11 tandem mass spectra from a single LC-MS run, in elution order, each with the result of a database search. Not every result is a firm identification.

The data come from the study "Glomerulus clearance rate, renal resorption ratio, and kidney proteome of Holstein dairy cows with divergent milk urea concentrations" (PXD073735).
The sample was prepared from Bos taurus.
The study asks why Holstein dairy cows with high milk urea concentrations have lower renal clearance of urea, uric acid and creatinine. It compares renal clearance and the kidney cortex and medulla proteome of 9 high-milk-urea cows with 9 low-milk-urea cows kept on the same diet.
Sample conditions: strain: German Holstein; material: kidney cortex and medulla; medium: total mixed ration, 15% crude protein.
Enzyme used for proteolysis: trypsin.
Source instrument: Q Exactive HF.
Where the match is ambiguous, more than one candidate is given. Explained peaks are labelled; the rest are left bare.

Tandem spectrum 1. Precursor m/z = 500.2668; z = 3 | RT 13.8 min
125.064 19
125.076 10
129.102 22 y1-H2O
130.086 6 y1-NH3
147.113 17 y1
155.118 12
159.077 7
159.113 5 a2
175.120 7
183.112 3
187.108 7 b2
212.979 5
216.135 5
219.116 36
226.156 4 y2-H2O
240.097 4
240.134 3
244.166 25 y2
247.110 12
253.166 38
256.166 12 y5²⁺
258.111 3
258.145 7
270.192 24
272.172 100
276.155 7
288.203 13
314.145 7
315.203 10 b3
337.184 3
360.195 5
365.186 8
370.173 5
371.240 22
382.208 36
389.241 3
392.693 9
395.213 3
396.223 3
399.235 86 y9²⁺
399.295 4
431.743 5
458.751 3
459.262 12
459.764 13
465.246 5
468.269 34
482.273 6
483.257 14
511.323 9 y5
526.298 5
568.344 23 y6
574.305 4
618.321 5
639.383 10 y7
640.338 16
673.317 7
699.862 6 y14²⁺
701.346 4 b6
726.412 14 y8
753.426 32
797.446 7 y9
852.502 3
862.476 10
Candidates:
* VSKQEEASAGPVAPK as its M+1 isotope: 99%
Protein match: Vasodilator-stimulated phosphoprotein (VASP, Q2TA49)

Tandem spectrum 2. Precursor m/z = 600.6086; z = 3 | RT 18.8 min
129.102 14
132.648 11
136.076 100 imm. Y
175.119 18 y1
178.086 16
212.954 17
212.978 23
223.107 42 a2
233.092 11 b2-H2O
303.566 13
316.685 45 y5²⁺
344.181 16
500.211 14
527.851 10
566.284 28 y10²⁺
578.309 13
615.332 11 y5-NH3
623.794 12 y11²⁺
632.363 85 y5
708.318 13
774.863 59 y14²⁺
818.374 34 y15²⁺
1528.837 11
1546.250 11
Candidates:
* YSSSQDAGQQDPGFRR as its M+1 isotope: 90%
Protein match: Tankyrase 1 binding protein 1 (TNKS1BP1, A0A3Q1N4H7)

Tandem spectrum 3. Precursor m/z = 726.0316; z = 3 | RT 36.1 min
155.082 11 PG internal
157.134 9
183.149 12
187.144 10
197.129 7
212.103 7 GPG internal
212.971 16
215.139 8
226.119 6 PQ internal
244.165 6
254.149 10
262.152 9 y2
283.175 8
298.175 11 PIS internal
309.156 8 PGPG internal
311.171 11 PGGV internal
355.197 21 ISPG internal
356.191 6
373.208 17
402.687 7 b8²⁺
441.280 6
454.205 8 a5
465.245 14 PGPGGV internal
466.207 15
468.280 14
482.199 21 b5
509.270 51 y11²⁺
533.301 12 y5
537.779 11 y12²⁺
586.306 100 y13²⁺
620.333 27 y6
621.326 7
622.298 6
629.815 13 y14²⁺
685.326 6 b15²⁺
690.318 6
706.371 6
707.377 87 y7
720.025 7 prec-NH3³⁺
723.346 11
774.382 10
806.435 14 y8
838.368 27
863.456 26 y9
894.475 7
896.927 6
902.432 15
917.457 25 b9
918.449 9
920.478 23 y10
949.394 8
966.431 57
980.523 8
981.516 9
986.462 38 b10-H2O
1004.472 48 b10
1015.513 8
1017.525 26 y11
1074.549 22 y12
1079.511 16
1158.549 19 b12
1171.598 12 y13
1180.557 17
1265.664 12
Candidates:
* TDGAHPQPISPGPGGVSSSALSR as its M+1 isotope: 99%
Protein match: Endothelial cell adhesion molecule (ESAM, Q2KJA9)

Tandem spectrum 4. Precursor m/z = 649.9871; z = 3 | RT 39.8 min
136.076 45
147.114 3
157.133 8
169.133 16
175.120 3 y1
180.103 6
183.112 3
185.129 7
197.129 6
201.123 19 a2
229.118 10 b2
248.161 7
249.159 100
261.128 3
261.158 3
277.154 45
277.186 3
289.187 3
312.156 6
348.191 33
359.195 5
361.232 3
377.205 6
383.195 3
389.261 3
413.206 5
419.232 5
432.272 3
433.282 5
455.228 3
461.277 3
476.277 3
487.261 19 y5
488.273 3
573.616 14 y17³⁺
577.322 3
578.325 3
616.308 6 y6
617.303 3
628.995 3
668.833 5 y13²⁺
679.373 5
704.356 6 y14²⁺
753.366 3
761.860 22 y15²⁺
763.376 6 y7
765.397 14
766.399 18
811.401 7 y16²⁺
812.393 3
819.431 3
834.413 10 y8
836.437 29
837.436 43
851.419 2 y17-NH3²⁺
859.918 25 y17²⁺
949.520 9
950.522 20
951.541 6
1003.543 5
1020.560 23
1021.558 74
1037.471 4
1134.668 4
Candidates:
* VEPVDASGTEKAFEPASGR as its M+1 isotope: 99%
Protein match: 4-trimethylaminobutyraldehyde dehydrogenase (ALDH9A1, Q2KJH9)

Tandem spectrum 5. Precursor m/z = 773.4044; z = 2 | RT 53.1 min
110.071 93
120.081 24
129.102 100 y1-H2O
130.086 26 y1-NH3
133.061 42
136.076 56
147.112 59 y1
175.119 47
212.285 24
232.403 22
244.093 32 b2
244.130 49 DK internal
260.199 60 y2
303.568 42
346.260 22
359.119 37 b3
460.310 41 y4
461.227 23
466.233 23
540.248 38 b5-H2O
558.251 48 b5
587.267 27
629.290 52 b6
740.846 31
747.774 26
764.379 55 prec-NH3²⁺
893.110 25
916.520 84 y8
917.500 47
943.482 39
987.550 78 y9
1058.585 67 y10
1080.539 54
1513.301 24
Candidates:
* DQDKAAPEMVSLLK as its M+1 isotope: 99%
Protein match: Glutaryl-CoA dehydrogenase, mitochondrial (GCDH, Q2KHZ9)

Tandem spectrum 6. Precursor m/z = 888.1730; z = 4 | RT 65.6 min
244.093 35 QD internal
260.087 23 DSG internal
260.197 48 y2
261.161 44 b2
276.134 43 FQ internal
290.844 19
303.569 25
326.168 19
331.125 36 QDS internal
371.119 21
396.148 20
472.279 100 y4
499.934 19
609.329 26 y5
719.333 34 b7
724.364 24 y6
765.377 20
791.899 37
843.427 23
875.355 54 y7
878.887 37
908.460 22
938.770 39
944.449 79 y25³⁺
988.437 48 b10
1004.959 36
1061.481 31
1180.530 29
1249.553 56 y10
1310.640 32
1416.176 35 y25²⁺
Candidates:
* LFQDSGAPDGTLNIIHGQHEAVNFIC[+47.9847]DHPDIK: 40%

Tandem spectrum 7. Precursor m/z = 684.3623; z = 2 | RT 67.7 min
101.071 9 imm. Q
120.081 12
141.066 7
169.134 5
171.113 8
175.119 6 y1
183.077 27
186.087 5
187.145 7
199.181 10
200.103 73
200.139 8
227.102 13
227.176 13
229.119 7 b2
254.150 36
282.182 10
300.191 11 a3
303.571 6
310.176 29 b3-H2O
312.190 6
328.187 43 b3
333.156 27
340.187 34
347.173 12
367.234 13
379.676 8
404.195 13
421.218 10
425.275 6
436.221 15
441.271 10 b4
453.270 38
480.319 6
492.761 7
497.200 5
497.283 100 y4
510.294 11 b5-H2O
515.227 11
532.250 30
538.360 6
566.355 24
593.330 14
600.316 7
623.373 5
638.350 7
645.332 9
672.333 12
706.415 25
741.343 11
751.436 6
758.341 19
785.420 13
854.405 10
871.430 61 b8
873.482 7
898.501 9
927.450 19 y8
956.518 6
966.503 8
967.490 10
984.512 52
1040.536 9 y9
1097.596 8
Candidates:
* [+27.9949]-LSVISVEDPPQR: 85%

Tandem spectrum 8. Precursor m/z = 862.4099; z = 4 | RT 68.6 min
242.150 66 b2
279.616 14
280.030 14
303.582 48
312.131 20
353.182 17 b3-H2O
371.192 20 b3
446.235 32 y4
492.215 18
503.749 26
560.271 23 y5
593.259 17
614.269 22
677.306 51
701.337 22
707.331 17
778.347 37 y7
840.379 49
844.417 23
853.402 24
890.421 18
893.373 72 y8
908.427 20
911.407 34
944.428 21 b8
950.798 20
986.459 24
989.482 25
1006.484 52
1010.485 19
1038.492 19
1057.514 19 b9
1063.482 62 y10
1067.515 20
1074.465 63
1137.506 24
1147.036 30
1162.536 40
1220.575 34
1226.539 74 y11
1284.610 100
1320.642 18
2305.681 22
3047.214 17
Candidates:
* LQEESDLELAKETFGVNN[+0.9840]TVYGIDAM[+15.9949]NPSSR as its M+2 isotope: 40%
* LQEESDLELAKETFGVN[+0.9840]NTVYGIDAM[+15.9949]NPSSR as its M+2 isotope: 40%
* LQEESDLELAKETFGVNNTVYGIDAM[+15.9949]NPSSR as its M+3 isotope: 10%
Protein match: Eukaryotic translation initiation factor 3 subunit J (EIF3J, Q0VCU8)

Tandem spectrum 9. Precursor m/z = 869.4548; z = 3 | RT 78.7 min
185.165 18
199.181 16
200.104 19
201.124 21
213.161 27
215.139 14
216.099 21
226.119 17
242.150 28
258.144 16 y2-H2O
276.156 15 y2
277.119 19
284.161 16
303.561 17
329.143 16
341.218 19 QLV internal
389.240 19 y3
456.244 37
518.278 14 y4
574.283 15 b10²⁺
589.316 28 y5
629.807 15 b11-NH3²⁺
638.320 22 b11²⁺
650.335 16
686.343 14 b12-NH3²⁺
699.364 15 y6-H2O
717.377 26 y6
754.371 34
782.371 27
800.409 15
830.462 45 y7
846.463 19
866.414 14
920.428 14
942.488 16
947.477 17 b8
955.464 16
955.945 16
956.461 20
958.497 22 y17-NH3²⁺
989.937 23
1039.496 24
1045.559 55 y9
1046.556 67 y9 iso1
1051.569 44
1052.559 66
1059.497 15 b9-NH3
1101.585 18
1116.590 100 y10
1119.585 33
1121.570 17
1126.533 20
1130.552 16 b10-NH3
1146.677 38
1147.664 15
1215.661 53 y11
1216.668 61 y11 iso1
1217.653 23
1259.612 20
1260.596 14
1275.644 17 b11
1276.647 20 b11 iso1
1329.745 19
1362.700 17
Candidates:
* QKLTAEFEEAQLVASQLQAELEK as its M+3 isotope: 90%
* QKLTAEFEEAQ[+0.9840]LVASQLQAELEK as its M+2 isotope: 5%
Protein match: Ribosome binding protein 1 (RRBP1, F1MDC1)

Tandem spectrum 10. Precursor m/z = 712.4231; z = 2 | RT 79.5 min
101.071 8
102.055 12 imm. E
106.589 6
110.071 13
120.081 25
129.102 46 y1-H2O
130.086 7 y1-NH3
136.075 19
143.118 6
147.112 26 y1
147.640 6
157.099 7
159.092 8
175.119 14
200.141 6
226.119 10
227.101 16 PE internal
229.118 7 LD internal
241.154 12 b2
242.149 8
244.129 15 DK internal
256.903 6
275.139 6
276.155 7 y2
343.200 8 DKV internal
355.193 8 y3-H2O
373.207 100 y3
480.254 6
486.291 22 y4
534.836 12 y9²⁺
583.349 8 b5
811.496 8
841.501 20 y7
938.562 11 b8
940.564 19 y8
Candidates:
* [+27.9949]-VLDKVELLLPEK: 90%
Protein match: Mitochondrial pyruvate carrier (MPC2, E1BD64)

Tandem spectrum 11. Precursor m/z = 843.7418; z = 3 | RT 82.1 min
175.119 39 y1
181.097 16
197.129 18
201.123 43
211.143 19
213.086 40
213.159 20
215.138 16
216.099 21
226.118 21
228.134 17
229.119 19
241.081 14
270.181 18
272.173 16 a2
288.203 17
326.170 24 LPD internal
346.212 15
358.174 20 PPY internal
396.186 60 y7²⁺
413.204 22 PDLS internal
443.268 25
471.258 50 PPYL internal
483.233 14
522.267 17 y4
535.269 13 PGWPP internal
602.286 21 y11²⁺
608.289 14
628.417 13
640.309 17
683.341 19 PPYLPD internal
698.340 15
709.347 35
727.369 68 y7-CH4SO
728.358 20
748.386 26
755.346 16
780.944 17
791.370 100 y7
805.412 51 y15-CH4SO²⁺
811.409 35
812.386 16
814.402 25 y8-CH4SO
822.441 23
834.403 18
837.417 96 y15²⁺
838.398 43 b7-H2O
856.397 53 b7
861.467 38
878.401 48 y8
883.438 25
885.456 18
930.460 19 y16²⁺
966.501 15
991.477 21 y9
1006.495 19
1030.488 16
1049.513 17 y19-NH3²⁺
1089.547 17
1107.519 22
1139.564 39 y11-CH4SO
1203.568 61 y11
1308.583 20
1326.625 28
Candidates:
* WLDTPGWPPYLPDLSPGDSLM[+15.9949]R: 90%